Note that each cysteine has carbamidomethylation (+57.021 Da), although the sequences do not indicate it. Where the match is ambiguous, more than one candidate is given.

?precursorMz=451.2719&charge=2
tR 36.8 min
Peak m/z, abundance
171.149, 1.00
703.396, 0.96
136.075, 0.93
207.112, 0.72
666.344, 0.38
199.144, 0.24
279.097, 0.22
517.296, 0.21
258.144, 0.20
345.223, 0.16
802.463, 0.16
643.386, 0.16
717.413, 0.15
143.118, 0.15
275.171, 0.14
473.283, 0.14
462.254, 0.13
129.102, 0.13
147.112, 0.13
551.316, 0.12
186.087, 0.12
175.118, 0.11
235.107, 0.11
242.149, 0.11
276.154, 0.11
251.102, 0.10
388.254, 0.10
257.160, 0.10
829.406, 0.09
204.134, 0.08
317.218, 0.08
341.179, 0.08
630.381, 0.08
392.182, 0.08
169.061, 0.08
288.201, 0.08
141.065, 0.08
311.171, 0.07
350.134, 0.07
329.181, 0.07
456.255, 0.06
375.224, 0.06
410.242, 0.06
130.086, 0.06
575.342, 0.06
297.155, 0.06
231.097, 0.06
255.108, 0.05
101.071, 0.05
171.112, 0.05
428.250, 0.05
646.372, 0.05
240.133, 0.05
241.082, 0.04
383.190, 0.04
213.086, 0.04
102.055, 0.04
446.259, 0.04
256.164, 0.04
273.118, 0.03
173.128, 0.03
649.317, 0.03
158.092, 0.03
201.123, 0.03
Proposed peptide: VVGAISVEK
Chance of being right: 99%
Mods: none
Calculated mass: 900.5280 Da
Error: +1.3 ppm
Explained intensity: 38%
Bonds covered: 8 of 8
Protein match: Uncharacterized protein (AXG93_4225s1080, A0A176WTF6)
Location: 231-239
Taxon: Marchantia polymorpha
Order not fixed by the main ion series: none
Fragment annotation:
| m/z | ion |
|---|---|
| 171.149 | a2 |
| 703.396 | y7 |
| 199.144 | b2 |
| 258.144 | y2-H2O |
| 802.463 | y8 |
| 462.254 | y4 |
| 129.102 | y1-H2O |
| 147.112 | y1 |
| 242.149 | int GAI |
| 276.154 | y2 |
| 329.181 | int GAIS |
| 375.224 | y3 |
| 130.086 | y1-NH3 |
| 575.342 | y5 |
| 646.372 | y6 |
| 102.055 | imm E |
| 256.164 | b3 |
Looks chimeric with: AYDYLQK (2+), giving b2 235.107, y2 275.171, b3 350.134, y3 388.254, y4 551.316, y5 666.344, y6 829.406

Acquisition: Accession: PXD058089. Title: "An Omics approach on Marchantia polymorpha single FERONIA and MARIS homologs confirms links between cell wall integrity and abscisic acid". Sample: Marchantia polymorpha. The sample: run type: fraction series; material: thallus with rhizoids; pooled conditions: Tak-1, Tak-2, Mpfer-1, Mpmri-1; extract: strong cation exchange fractionation; fraction: SCX fraction 5. The protein sample was treated with trypsin for digestion. Mass spectrometer Q Exactive Plus, fragmentation HCD.